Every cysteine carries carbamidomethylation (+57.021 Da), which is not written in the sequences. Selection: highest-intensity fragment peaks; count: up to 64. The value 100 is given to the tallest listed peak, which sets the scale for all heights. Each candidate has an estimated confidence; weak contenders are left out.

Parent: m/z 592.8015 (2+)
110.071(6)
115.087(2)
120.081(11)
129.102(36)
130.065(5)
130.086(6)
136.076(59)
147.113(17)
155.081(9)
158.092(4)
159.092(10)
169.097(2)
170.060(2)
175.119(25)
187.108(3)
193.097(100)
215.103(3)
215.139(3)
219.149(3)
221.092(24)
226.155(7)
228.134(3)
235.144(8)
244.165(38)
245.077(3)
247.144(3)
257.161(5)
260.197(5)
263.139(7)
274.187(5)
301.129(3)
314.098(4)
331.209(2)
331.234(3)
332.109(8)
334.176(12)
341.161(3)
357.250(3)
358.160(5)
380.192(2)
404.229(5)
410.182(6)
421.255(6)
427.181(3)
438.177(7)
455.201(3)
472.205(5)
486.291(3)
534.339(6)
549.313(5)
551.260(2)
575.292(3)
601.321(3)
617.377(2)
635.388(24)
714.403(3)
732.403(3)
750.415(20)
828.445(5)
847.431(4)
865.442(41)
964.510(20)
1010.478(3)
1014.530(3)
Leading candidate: GYVDDTLFVR (99%)
Modifications: none
Theoretical neutral mass: 1183.5873 Da
Share of listed intensity explained: 64%
Bond coverage: 8 of 9
Neutral mass: 1183.588 Da
Residues whose order the peaks leave open: G1-Y2
Interpreted peaks: 120.081 (immonium F) | 136.076 (immonium Y) | 158.092 (y(1)-NH3) | 175.119 (y(1)) | 187.108 (int. VD-CO) | 193.097 (a(2)) | 215.103 (int. VD) | 215.139 (int. TL) | 219.149 (int. FV-CO) | 221.092 (b(2)) | 235.144 (int. YV-CO) | 247.144 (int. FV) | 257.161 (y(2)-NH3) | 263.139 (int. YV) | 274.187 (y(2)) | 314.098 (int. DDT-H2O) | 332.109 (int. DDT) | 404.229 (y(3)-NH3) | 421.255 (y(3)) | 534.339 (y(4)) | 617.377 (y(5)-H2O) | 635.388 (y(5)) | 732.403 (y(6)-H2O) | 750.415 (y(6)) | 847.431 (y(7)-H2O) | 865.442 (y(7)) | 964.510 (y(8)) | 1010.478 (b(9))

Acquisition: Organism: Homo sapiens. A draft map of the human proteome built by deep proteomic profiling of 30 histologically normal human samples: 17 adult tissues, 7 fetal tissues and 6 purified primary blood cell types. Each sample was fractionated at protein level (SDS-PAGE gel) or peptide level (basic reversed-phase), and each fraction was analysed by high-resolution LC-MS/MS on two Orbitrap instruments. Fragmentation used: HCD.